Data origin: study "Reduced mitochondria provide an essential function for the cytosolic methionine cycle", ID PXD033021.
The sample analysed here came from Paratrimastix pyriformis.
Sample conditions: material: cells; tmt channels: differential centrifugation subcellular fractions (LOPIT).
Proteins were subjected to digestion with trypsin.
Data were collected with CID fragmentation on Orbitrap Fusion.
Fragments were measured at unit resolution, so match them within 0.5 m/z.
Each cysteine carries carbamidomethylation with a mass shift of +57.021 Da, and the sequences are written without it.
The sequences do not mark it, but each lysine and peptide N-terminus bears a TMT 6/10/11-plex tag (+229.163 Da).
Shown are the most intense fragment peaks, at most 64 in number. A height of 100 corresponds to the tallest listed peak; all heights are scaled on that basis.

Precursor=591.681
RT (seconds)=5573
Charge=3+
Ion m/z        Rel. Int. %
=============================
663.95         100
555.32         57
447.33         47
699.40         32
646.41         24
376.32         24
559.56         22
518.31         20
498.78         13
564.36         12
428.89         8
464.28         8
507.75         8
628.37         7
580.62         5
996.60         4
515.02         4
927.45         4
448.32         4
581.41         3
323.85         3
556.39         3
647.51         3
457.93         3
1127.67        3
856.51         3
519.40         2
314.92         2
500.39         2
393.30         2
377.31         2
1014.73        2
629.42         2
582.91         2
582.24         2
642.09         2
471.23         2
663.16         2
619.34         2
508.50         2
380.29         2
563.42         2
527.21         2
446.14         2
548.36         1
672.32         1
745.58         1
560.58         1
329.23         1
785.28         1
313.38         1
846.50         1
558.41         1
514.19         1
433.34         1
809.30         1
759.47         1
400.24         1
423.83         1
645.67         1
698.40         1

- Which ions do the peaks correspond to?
  y1 +K (376.32), y2 +A (447.33), y3 +A (518.31), y4 +Q (646.41), y4²⁺ (323.85), y6 +SI (846.50), b6 (856.51), b6²⁺ (428.89), b7 +A (927.45), b7²⁺ (464.28), b8²⁺ +S (507.75), b9 +I (1127.67), b9²⁺ (564.36), b11²⁺ +QA (663.95), b12²⁺ +A (699.40), y3-H2O (500.39), b8-H2O (996.60), b8-H2O²⁺ (498.78), b9-H2O²⁺ (555.32), y1 isotope (377.31), y2 isotope (448.32), y3 isotope (519.40), y4 isotope (647.51)

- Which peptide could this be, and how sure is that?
  DQAQLAASIQAAK [0.99]

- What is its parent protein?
  Dynein heavy chain (PAPYR_11509, A0ABQ8U988), residues 310 to 322.

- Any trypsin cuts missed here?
  No, none.